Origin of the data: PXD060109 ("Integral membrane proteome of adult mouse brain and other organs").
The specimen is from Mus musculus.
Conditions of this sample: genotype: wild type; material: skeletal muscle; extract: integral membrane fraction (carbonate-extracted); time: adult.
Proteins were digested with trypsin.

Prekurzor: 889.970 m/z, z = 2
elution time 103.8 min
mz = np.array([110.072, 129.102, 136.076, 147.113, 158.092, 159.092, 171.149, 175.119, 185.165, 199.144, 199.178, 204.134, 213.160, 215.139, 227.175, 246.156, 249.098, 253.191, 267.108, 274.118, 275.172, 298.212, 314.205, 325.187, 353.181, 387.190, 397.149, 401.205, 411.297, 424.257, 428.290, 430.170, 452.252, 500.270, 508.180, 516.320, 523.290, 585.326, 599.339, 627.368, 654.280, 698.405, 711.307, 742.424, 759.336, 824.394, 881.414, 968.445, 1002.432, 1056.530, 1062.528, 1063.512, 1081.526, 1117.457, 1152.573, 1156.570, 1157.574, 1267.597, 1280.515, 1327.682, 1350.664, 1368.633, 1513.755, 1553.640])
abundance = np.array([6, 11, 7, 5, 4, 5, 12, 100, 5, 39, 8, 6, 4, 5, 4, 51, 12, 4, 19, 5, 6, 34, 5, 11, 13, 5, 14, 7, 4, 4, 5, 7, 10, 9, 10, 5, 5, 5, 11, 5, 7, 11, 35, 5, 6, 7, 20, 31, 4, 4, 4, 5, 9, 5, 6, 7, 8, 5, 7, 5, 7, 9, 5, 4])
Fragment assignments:
mz,ion
175.12,y1
246.16,y2
397.15,y3
654.28,y5
711.31,y6
824.39,y7
881.41,y8
968.45,y9
1081.53,y10
1152.57,y11
1267.60,y12
1368.63,y13
199.14,b2
298.21,b3
411.30,b4
627.37,b6
698.41,b7
158.09,y1-NH3
508.18,y4-H2O
1063.51,y10-H2O
171.15,a2
185.17,int VI-CO
213.16,int VI
215.14,int IT
314.21,int VIT
401.21,int ITDA
Shortlist: {"VVVITDAISGLGKEC[Trioxidation]AR": 0.90}
Modifications: trioxidation on C15 | Calculated monoisotopic mass: 1777.9244 Da | Share of listed intensity explained: 63% | Taxon: Mus musculus